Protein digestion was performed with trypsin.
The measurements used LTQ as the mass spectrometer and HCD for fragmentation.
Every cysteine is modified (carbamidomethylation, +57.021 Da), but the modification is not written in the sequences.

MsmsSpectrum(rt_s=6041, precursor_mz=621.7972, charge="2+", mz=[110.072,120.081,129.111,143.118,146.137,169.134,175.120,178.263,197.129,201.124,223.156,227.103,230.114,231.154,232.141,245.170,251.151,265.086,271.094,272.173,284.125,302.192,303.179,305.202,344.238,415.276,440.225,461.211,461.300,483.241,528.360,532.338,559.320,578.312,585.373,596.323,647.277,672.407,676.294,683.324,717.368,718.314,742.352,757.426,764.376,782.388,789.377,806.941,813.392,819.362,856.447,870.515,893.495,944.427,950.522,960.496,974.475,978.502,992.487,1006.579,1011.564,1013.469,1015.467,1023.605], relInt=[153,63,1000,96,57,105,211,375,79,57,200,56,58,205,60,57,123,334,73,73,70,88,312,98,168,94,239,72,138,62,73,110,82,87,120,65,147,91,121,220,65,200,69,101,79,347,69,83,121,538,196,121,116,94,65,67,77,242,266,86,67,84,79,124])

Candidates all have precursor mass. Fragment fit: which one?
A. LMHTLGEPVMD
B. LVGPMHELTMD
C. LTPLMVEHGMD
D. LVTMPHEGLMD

A

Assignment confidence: 0.98
Fragment annotation: 265.086 (y_2), 461.211 (y_4), 647.277 (y_6), 483.241 (b_4), 596.323 (b_5), 782.388 (b_7), 440.225 (b_8++), 978.502 (b_9), 742.352 (y_7-H2O), 578.312 (b_5-H2O), 764.376 (b_7-H2O), 960.496 (b_9-H2O), 950.522 (a_9), 284.125 (internal GEP), 110.072 (imm. H)